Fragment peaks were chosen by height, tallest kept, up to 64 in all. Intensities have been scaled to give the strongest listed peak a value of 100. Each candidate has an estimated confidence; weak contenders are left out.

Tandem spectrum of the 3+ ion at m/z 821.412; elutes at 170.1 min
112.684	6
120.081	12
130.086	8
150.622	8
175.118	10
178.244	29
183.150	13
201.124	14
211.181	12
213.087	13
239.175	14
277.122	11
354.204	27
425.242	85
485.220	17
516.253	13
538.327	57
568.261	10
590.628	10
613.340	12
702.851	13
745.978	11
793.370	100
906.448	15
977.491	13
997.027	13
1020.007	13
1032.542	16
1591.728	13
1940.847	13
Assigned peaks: y5 at 568.261, y8 +PGA at 793.370, y9 +I at 906.448, y10 +A at 977.491, b2 +[Delta:H(2)C(2)]-VL at 239.175, b3 +D at 354.204, b4 +A at 425.242, b5 +L at 538.327, y1-NH3 at 130.086, a2 at 211.181, internal PC[Carbamidomethyl]VQ at 485.220, immonium F at 120.081
Sequence: [Delta:H(2)C(2)]-VLDALFPC[Carbamidomethyl]VQGGTTAIPGAFGC[Carbamidomethyl]GK [toss-up]
Neutral mass: 2461.214 Da

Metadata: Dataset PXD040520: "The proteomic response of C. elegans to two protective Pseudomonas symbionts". Derived from Caenorhabditis elegans. About 1,500 worms per replicate were lysed with SDS/guanidinium buffer, sonicated with glass beads, reduced, alkylated and digested by SP3. Label-free DDA HCD nanoLC-MS/MS used a 2 h gradient on a 50 cm C18 column with an Orbitrap Fusion Lumos. Sample details: material: whole body; genotype: wild type; treatment: Escherichia coli OP50 (control); time: 12 h post L4 (young adult); medium: peptone-free medium plates. Protein cleavage by trypsin. Peptides were fragmented with HCD and the spectra were recorded on Orbitrap Fusion Lumos.